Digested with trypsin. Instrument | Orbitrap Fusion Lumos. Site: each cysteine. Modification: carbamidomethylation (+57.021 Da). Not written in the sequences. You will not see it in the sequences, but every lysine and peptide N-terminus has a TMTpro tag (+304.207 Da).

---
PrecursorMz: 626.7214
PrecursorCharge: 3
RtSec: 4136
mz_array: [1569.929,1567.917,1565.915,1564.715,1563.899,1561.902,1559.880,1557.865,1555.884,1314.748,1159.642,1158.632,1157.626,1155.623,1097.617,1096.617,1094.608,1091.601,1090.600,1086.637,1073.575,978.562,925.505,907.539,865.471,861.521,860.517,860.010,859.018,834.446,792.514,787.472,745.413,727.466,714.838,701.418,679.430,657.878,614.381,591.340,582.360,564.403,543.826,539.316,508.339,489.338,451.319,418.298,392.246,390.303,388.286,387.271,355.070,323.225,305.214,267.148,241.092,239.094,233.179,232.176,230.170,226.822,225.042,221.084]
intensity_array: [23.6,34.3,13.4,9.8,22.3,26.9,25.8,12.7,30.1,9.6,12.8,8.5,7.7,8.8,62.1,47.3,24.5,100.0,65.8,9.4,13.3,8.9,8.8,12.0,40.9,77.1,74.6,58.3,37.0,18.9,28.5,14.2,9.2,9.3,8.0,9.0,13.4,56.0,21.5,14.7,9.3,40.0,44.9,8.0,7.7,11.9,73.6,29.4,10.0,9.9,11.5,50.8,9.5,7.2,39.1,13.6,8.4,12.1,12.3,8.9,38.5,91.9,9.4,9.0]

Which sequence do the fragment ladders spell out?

Since the precursor at m/z 626.7214 has charge 3+, its neutral mass is 1877.142 Da.

In the y series, reading runs from the C-terminus and begins at water plus a proton (19.018):
y1 451.319: +432.301 = K(+304.21)
y2 564.403: +113.084 = L/I
y3 679.430: +115.027 = D
y4 792.514: +113.084 = L/I
y5 907.539: +115.025 = D
From: last y ion; to: whole peptide (MH+); difference: 970.61 = a gap of unknown composition

Here is the b series, read from the N-terminus and starting from a proton (1.007):
b1 392.246: +391.239 = S with the terminal +304.21
b2 539.316: +147.070 = F
b4 1086.637: +547.321 = a gap, perhaps D + K(+304.21)
b6 1314.748: +228.111 = a gap, perhaps D + L/I, or E + V, or M + P
Delta (MH+ - H2O - last b): 545.39 = a gap, perhaps K(+304.21) + L/I

The complement of y 907.539 lies 432.30 from b 539.316: K(+304.21)

Peptide matched to the spectrum: SFKDLDLK, computed mass 1877.144 Da. The ladders do not distinguish L from I.

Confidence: 99%
Fragment matches: 305.214 whole tag; 392.246 b1; 451.319 y1; 539.316 b2; 543.826 b4++; 564.403 y2; 657.878 b6++; 679.430 y3; 792.514 y4; 907.539 y5; 1086.637 b4; 1314.748 b6
Another precursor seems to contribute: IFAGGDIVR (2+, m/z 626.37): 387.271 y3; 834.446 y8; 865.471 b6; 978.562 b7